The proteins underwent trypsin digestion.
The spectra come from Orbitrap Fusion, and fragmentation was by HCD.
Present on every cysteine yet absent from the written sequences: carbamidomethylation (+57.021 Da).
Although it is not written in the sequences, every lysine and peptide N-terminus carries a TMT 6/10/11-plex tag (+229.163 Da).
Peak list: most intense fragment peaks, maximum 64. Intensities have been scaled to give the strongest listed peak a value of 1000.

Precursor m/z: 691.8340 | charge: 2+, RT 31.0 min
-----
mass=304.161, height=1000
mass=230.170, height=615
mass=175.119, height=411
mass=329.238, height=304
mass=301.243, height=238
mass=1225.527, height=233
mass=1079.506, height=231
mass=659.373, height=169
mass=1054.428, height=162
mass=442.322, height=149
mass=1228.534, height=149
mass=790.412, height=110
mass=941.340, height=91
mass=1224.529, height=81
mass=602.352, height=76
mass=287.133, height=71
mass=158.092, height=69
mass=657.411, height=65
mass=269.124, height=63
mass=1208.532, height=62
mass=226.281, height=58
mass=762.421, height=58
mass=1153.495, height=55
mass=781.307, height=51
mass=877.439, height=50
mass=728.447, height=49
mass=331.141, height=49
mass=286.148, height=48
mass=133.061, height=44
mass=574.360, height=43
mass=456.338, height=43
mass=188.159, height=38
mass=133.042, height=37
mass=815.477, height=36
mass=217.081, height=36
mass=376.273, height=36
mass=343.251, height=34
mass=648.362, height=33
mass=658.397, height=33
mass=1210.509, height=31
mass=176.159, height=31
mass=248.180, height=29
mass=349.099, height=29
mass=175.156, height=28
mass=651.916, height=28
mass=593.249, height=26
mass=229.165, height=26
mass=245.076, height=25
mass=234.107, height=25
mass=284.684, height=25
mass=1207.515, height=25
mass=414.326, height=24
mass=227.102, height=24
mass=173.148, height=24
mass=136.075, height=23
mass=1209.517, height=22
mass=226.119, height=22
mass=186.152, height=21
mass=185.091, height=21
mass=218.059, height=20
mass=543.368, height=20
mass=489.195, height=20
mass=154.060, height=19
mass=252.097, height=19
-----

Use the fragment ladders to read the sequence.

In neutral form, the 2+ precursor at m/z 691.8340 has a mass of 1381.653 Da.

In the y series, reading runs from the C-terminus and begins at water plus a proton (19.018):
y1 175.119: +156.101 = R
y2 304.161: +129.042 = E
y 593.249: +289.088 = possibly C(+57.02) + E
y 781.307: +188.058 = possibly G + M
y 941.340: +160.033 = C(+57.02)
y 1054.428: +113.088 = L/I
From the last y ion up to MH+: 328.23 = V with the terminal +229.16

b ladder, read from the N-terminal end, beginning with a proton (1.007):
b1 329.238: +328.231 = V with the terminal +229.16
b2 442.322: +113.084 = L/I
b3 602.352: +160.030 = C(+57.02)
b4 659.373: +57.021 = G
b5 790.412: +131.039 = M
b6 877.439: +87.027 = S
b8 1079.506: +202.067 = possibly A + M, or D + S
b9 1208.532: +129.026 = E
The last b ion falls 156.12 short of MH+ minus water, which corresponds to R

What the steps support is VLCGMS[gap 202.067]ER; they leave the rest open. I and L are not distinguished.

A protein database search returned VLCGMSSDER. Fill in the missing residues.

The gap of 202.067 is SD, calculated 202.059.
The whole peptide comes to 1381.653 Da, against 1381.653 measured.

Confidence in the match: 99%
Annotation: 133.042 -> imm C(cam) | 158.092 -> y1-NH3+ | 175.119 -> y1+ | 217.081 -> internal DE-CO | 218.059 -> internal CG | 230.170 -> intact tag | 245.076 -> internal DE | 286.148 -> y2-H2O+ | 287.133 -> y2-NH3+ | 301.243 -> a1+ | 304.161 -> y2+ | 329.238 -> b1+ | 331.141 -> internal LCG | 349.099 -> internal CGM | 414.326 -> a2+ | 442.322 -> b2+ | 489.195 -> y4-NH3+ | 574.360 -> a3+ | 593.249 -> y5+ | 602.352 -> b3+ | 659.373 -> b4+ | 762.421 -> a5+ | 781.307 -> y7+ | 790.412 -> b5+ | 877.439 -> b6+ | 941.340 -> y8+ | 1054.428 -> y9+ | 1079.506 -> b8+ | 1208.532 -> b9+